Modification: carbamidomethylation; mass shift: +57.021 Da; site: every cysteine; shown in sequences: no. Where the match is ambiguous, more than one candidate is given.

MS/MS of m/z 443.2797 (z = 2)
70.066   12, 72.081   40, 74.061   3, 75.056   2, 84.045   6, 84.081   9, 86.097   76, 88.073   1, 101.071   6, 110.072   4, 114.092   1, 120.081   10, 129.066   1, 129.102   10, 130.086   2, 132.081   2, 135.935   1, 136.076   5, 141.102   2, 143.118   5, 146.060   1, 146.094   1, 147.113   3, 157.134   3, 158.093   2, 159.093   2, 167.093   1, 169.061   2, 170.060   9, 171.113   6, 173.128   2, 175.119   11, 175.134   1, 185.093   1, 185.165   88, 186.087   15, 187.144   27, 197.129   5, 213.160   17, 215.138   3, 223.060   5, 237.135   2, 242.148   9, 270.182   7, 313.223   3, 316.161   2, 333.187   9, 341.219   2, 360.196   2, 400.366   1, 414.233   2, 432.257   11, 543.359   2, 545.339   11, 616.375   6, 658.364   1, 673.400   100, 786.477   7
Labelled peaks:
- 175.119: y1
- 333.187: y3
- 432.257: y4
- 545.339: y5
- 616.375: y6
- 673.400: y7
- 786.477: y8
- 213.160: b2
- 270.182: b3
- 341.219: b4
- 158.093: y1-NH3
- 316.161: y3-NH3
- 185.165: a2
- 313.223: a4
- 101.071: internal GA-CO
- 129.066: internal GA
- 143.118: internal IG-CO
- 171.113: internal IG
- 242.148: internal IGA
- 72.081: Imm-V
- 74.061: Imm-T
- 86.097: Imm-L/I
Best candidate: VIGALVGTR [almost certain]
PTMs: none; Formula: C39H72N12O11; Precursor error: +0.6 ppm; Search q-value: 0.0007; Source protein: Eukaryotic translation initiation factor 3 subunit F (BJF96_g1488, A0A2J8CRV8); Residues: 58-66

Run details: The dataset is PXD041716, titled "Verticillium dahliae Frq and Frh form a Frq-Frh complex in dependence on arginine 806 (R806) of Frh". This one is from Verticillium dahliae JR2. The digesting enzyme was trypsin. The instrument used was Q Exactive HF. Multiply charged fragments may be listed at their singly charged m/z, since the data were charge-deconvoluted.